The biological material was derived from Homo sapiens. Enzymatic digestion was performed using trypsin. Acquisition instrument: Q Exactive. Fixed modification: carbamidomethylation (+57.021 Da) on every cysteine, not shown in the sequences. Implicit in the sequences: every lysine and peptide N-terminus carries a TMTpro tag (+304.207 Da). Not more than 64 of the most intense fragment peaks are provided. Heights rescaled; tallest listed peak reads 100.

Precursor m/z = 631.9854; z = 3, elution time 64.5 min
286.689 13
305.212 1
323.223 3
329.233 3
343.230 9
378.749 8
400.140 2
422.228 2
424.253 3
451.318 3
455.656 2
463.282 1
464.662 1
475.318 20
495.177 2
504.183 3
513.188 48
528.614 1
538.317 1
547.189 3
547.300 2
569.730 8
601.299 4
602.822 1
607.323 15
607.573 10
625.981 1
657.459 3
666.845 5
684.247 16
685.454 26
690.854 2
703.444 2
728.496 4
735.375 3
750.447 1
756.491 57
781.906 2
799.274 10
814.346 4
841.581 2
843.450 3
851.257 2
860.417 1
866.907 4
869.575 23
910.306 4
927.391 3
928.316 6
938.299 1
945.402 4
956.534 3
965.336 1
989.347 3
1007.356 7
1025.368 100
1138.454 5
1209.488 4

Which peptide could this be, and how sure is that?
LGPLALPEDHY[Phospho]ER - confident

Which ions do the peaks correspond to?
1025.368 y7; 756.491 b5; 513.188 y7 2+; 685.454 b4; 869.575 b6; 475.318 b2; 684.247 y4; 799.274 y5; 569.730 y8 2+; 1007.356 y7-H2O; 928.316 y6; 1138.454 y8; 910.306 y6-H2O; 1209.488 y9; 728.496 a5; 657.459 a4; 504.183 y7-H2O 2+; 547.189 y3; 851.257 int. PEDHY[Phospho]E; 841.581 a6; 400.140 y5 2+; 455.656 y6-H2O 2+; 625.981 prec-H2O 3+; 464.662 y6 2+; 305.212 tag ion; 860.417 b12 2+

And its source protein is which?
Isoform 2 of Protocadherin-1 (PCDH1, Q08174-2), residues 1079 to 1091.

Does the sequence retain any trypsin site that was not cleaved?
There are none.

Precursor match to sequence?
The deviation from the calculated m/z of 631.9859 is -0.8 ppm.